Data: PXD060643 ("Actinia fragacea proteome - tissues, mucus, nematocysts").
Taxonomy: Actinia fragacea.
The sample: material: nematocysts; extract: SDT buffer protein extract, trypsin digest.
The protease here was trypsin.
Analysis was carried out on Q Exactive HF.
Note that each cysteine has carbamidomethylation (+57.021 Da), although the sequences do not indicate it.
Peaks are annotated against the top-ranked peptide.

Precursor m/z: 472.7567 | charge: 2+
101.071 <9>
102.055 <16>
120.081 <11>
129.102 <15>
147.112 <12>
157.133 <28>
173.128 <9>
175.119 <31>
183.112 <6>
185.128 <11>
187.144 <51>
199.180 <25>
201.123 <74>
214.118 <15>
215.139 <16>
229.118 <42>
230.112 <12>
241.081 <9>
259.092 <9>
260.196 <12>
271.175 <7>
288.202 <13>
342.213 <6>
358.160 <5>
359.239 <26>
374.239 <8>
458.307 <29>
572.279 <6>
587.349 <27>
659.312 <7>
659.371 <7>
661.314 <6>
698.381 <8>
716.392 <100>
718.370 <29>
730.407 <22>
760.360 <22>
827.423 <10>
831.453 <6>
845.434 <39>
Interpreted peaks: 102.06: imm E, 157.13: int. AL-CO, 175.12: y1, 185.13: int. AL, 201.12: a2, 229.12: b2, 241.08: int. EE-H2O, 259.09: int. EE, 271.18: y2-NH3, 288.20: y2, 342.21: y3-NH3, 358.16: b3, 359.24: y3, 458.31: y4, 587.35: y5, 698.38: y6-H2O, 716.39: y6, 827.42: y7-H2O, 845.43: y7
Ranked matches:
1. VEEEVALR (prob. 0.99)
Calculated monoisotopic mass: 943.4975 Da | Precursor mass error: +1.5 ppm | Explained intensity: 62% | Backbone bonds with an ion: 7 of 7 | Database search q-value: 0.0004 | Measured neutral mass: 943.499 Da | Residues whose order the peaks leave open: none